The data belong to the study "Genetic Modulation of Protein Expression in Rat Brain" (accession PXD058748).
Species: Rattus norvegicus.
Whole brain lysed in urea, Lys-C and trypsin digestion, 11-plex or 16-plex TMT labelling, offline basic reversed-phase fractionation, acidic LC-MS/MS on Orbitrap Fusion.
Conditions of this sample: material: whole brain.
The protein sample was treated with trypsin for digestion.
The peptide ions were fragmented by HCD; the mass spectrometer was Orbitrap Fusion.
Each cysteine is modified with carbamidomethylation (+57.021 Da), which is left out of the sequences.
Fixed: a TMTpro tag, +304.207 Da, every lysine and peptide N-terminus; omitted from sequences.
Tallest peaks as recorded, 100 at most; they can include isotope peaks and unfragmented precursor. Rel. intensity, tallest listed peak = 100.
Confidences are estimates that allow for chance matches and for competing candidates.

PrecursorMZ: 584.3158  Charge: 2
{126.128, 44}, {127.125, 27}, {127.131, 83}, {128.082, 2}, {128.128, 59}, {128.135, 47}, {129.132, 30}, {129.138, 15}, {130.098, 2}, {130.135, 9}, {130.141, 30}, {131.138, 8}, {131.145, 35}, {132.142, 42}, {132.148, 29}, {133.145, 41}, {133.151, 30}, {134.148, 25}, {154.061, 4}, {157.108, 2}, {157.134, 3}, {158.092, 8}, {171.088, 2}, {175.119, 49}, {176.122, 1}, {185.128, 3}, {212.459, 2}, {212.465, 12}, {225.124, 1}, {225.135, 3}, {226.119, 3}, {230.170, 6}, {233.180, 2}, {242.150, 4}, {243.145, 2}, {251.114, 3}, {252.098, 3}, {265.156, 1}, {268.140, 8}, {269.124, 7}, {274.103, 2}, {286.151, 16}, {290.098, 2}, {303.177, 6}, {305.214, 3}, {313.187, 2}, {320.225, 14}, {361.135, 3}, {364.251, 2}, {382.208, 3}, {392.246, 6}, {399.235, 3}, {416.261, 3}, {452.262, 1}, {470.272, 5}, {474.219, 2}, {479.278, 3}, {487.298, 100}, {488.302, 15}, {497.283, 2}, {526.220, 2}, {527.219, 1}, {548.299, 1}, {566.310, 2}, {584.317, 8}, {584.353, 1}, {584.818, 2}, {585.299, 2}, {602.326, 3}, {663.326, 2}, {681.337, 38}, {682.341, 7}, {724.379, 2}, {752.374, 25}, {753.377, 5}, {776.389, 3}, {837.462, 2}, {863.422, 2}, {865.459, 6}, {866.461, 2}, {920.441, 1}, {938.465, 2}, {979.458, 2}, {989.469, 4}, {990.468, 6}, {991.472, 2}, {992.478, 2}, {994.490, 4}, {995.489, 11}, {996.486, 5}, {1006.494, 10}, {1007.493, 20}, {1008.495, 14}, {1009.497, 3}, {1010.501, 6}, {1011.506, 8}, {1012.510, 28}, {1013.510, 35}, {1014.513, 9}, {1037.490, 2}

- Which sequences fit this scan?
  SSSDALQR, very strong

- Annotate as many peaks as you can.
  126.128 [reporter ion]; 127.125 [reporter ion]; 127.131 [reporter ion]; 128.128 [reporter ion]; 128.135 [reporter ion]; 129.132 [reporter ion]; 129.138 [reporter ion]; 130.135 [reporter ion]; 130.141 [reporter ion]; 131.138 [reporter ion]; 131.145 [reporter ion]; 132.142 [reporter ion]; 132.148 [reporter ion]; 133.145 [reporter ion]; 133.151 [reporter ion]; 134.148 [reporter ion]; 157.108 [y1-H2O]; 157.134 [internal AL-CO]; 158.092 [y1-NH3]; 175.119 [y1]; 176.122 [y1 iso1]; 185.128 [internal AL]; 242.150 [internal LQ]; 274.103 [internal SDA]; 286.151 [y2-NH3]; 290.098 [internal SSD]; 303.177 [y2]; 305.214 [intact tag]; 313.187 [internal ALQ]; 361.135 [internal SSDA]; 364.251 [a1]; 392.246 [b1]; 399.235 [y3-NH3]; 416.261 [y3]; 470.272 [y4-NH3]; 479.278 [b2]; 487.298 [y4]; 488.302 [y4 iso1]; 548.299 [b3-H2O]; 566.310 [b3]; 584.317 [p²⁺]; 584.818 [p²⁺ iso1]; 602.326 [y5]; 663.326 [b4-H2O]; 681.337 [b4]; 682.341 [b4 iso1]; 724.379 [a5]; 752.374 [b5]; 753.377 [b5 iso1]; 776.389 [y7]; 837.462 [a6]; 865.459 [b6]; 866.461 [b6 iso1]

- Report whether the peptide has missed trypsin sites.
  Missed cleavages: none.

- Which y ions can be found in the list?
  y1, y2, y3, y4, y5 and y7.

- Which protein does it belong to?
  Serine incorporator 5 (Serinc5, Q63175), residues 335 to 342.